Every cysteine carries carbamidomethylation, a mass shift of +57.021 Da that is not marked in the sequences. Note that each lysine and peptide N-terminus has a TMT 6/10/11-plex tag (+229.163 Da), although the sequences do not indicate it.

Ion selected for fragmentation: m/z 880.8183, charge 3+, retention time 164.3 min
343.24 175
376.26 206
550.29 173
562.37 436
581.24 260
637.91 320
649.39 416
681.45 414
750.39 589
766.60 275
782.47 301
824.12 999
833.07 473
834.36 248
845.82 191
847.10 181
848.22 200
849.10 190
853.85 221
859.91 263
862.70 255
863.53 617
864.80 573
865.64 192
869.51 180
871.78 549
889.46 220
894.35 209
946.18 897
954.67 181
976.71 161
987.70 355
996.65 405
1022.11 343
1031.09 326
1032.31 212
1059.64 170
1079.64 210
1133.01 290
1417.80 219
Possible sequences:
1) IPQSHIQQICETILTSGEK 99%
Chemical formula: C109[13C]8H196N28[15N]2O36S
Mass error: -1.0 ppm
Share of listed intensity explained: 63%
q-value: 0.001
Organism: Rattus norvegicus
Measured neutral mass: 2639.433 Da
Stretches of unproven order: P2-Q8, C10-E11, G17-E18
Ion assignments:
  343.24 b_1
  376.26 y_1
  550.29 b_3-H2O
  562.37 y_3
  581.24 b_8²⁺
  637.91 b_9²⁺
  649.39 y_4
  750.39 y_5
  782.47 b_11²⁺
  824.12 b_12-H2O²⁺
  833.07 b_12²⁺
  859.91 y_13-NH3²⁺ or y_13-H2O²⁺
  863.53 y_6
  889.46 b_13²⁺
  946.18 b_14²⁺
  976.71 y_7
  987.70 b_15-H2O²⁺
  996.65 b_15²⁺
  1031.09 b_16-H2O²⁺
  1059.64 y_8-H2O or b_17-H2O²⁺
  1133.01 b_18²⁺
  1417.80 b_10-NH3

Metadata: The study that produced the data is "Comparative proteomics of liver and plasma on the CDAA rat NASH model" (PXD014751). Taxon: Rattus norvegicus. Sample details: strain: Han Wistar (RjHan:WI); time: 12 weeks on diet; diet: CDAA and CSAA animals mixed in one TMT plex. Peptides were generated by digestion with trypsin. Spectra were recorded on Orbitrap Fusion Lumos using CID fragmentation. Expect fragment mass errors of up to 0.5 m/z.